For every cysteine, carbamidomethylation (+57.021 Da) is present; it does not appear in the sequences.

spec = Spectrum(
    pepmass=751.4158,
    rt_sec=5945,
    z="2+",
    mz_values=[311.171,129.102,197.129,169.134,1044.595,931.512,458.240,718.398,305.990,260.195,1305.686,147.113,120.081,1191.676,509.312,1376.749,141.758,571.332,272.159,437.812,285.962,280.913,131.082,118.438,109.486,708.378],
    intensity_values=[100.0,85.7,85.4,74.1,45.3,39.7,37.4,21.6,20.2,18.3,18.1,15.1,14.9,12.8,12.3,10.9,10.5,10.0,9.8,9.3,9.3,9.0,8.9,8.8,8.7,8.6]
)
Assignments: 147.113 -> y1 +K, 260.195 -> y2 +L, 718.398 -> y6, 931.512 -> y8 +NV, 1044.595 -> y9 +L, 1191.676 -> y10 +F, 1376.749 -> y12 +AN, 197.129 -> b2 +[Delta:H(2)C(2)]-VA, 311.171 -> b3 +N, 458.240 -> b4 +F, 129.102 -> y1-H2O, 169.134 -> a2, 120.081 -> immonium F
Matches:
* [Delta:H(2)C(2)]-VANFLNVSLEELK	fairly high
Modifications: an acetaldehyde adduct on the N-terminus
Precursor mass error: -1.2 ppm
Explained intensity: 80%
Bonds covered: 8 of 12
Observed mass: 1500.817 Da

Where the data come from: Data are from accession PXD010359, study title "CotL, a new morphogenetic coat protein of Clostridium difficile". The material is from Clostridioides difficile 630. Sample details: strain: 630; material: spores; extract: total spore proteins, urea 8 M. Proteolytic enzyme: trypsin. The mass spectrometer used was Q Exactive HF, with HCD as the fragmentation method.